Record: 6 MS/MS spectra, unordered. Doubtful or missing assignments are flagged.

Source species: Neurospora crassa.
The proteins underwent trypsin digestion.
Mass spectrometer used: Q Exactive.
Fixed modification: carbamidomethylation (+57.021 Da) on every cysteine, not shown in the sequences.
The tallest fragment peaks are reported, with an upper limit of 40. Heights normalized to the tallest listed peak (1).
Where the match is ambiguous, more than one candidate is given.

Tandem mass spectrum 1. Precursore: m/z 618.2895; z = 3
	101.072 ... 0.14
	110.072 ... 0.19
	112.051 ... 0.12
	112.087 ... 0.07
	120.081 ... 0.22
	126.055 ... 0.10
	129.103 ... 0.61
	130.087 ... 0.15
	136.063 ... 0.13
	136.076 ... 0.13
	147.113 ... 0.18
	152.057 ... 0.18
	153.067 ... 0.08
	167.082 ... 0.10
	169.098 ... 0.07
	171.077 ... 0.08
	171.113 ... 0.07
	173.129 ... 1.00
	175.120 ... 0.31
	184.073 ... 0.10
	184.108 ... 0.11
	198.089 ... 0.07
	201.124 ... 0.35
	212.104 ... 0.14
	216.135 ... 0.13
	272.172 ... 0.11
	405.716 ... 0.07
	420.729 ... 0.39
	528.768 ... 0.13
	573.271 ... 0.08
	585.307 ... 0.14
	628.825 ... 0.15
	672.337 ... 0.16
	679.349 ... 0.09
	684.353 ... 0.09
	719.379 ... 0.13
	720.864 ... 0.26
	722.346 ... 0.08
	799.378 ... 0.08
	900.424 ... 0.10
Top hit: SLNPPDSKQS(ph)PEMSKK
Posterior probability: 0.80
Could also be: SLNPPDS(ph)KQSPEMSKK [0.10]
The peaks do not settle the modification site.
Fragment ions under the best match: 101.072 Imm-Q; 129.103 y1-H2O; 130.087 y1-NH3; 147.113 y1; 173.129 a2; 201.124 b2; 573.271 int(PEMSK); 672.337 y12-H3PO4++; 719.379 y6; 720.864 y13-H3PO4++

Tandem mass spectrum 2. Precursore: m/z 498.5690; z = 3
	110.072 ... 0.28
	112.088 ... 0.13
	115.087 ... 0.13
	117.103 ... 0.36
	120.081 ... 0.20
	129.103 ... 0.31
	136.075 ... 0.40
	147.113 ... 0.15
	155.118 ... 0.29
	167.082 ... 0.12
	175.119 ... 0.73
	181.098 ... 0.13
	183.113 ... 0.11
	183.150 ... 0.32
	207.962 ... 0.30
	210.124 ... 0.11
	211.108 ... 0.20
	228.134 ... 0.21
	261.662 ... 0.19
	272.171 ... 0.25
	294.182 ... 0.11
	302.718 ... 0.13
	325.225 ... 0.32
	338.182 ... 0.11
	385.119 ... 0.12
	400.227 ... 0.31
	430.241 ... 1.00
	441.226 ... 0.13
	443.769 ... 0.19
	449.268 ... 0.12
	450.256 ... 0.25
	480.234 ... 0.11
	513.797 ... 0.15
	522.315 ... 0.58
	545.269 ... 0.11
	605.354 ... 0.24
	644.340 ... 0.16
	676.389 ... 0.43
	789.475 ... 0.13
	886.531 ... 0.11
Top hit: VQTT(ph)PLAT(ph)PHLR
Posterior probability: 0.65
Could also be: VQT(ph)TPLAT(ph)PHLR [0.30]
The peaks do not settle the modification site.
Fragment ions under the best match: 110.072 Imm-H; 112.088 Imm-R-NH3; 175.119 y1; 210.124 b2-H2O; 211.108 b2-NH3; 228.134 b2; 261.662 y4++; 443.769 y8-H3PO4++; 522.315 y4; 605.354 y5-H3PO4; 676.389 y6-H3PO4; 789.475 y7-H3PO4; 886.531 y8-H3PO4

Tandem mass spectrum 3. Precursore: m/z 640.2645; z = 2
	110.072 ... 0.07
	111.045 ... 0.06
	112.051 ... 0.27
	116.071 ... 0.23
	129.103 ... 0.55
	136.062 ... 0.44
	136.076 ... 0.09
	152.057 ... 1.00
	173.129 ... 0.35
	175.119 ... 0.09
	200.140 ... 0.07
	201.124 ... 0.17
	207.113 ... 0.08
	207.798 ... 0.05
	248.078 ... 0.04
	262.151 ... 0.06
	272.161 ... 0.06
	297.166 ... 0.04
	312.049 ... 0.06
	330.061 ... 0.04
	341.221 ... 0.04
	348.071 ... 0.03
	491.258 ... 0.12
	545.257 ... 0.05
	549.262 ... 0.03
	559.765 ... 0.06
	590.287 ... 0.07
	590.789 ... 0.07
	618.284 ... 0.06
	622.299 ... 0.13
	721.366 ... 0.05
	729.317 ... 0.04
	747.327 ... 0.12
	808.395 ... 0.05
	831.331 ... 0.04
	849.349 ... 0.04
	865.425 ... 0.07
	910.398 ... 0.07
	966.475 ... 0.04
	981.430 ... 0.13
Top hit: SIAYES(ph)GTESR
Posterior probability: 0.99
Could also be: none
Fragment ions: 136.076 Imm-Y; 173.129 a2; 175.119 y1; 201.124 b2; 262.151 y2; 272.161 b3; 549.262 y5; 618.284 y6-H3PO4; 747.327 y7-H3PO4; 910.398 y8-H3PO4; 981.430 y9-H3PO4

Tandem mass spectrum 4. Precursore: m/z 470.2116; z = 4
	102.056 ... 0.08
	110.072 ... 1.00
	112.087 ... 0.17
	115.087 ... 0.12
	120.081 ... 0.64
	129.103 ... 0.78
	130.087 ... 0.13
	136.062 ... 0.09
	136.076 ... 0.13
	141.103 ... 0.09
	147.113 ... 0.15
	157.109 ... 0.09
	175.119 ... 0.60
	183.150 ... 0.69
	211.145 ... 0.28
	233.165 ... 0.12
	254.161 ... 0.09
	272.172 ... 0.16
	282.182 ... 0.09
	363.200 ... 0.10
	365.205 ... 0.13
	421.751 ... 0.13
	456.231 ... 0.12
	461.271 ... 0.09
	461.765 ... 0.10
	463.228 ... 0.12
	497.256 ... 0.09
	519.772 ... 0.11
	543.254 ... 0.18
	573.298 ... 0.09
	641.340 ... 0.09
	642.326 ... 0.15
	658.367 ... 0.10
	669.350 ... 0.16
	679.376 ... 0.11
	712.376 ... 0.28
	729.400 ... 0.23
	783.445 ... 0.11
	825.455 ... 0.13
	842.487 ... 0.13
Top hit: SSTRPGHSNSIS(ph)SHTSR
Posterior probability: 0.20
Could also be: SSTRPGHSNSISS(ph)HTSR [0.10]; SSTRPGHS(ph)NSISSHTSR [0.10]; SSTRPGHSNS(ph)ISSHTSR [0.05]
The peaks do not settle the modification site.
Fragment ions under the best match: 110.072 Imm-H; 112.087 Imm-R-NH3; 157.109 y1-H2O; 175.119 y1; 363.200 y3

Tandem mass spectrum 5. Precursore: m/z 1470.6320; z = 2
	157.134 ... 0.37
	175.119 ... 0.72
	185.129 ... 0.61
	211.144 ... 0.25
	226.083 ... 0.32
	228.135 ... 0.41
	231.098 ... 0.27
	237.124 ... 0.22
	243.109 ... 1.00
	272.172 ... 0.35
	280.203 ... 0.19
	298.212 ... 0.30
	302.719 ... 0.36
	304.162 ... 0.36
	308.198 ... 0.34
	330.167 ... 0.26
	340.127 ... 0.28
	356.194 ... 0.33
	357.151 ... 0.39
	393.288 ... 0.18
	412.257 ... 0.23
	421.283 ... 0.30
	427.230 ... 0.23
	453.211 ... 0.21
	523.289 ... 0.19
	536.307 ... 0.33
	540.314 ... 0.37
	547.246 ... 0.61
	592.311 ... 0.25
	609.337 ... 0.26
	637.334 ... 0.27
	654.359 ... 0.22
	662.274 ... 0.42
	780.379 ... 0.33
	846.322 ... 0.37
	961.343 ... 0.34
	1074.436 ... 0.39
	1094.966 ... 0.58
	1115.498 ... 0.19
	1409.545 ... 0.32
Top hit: AIINQNPPLIDEDGYDIDS(ph)DDNEER
Posterior probability: 0.90
Could also be: none
Fragment ions: 157.134 a2; 175.119 y1; 185.129 b2; 211.144 int(PL); 228.135 int(IN); 243.109 int(NQ); 280.203 b3-H2O; 298.212 b3; 304.162 y2; 308.198 int(PPL); 356.194 int(INQ); 357.151 int(NQN); 412.257 b4; 421.283 int(PPLI); 523.289 b5-NH3; 536.307 int(PPLID); 540.314 b5; 547.246 y4; 637.334 b6-NH3; 654.359 b6; 662.274 y5; 846.322 y7-H3PO4; 961.343 y8-H3PO4; 1074.436 y9-H3PO4; 1094.966 y19-H3PO4++; 1409.545 y12-H3PO4

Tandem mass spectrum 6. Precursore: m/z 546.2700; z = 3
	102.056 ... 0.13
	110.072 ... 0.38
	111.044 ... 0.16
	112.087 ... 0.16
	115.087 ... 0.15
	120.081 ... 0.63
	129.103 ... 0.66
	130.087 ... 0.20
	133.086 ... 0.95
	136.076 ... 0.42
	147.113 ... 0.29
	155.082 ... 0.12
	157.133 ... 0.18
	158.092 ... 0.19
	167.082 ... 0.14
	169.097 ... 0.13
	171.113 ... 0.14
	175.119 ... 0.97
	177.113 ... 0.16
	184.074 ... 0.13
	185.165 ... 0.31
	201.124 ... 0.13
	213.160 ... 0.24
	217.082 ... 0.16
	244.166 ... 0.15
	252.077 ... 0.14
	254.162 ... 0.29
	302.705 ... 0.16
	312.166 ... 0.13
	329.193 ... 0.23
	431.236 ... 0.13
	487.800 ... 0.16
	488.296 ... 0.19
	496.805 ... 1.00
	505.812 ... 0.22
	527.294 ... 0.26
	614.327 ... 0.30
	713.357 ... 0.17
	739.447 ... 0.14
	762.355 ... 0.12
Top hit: LSIGSAS(ph)DIVSPTPGR
Posterior probability: 0.40
Could also be: LSIGS(ph)ASDIVSPTPGR [0.40]
The peaks do not settle the modification site.
Fragment ions under the best match: 112.087 Imm-R-NH3; 158.092 y1-NH3; 175.119 y1; 201.124 b2; 312.166 y3-NH3; 329.193 y3; 527.294 y5; 614.327 y6; 762.355 y15++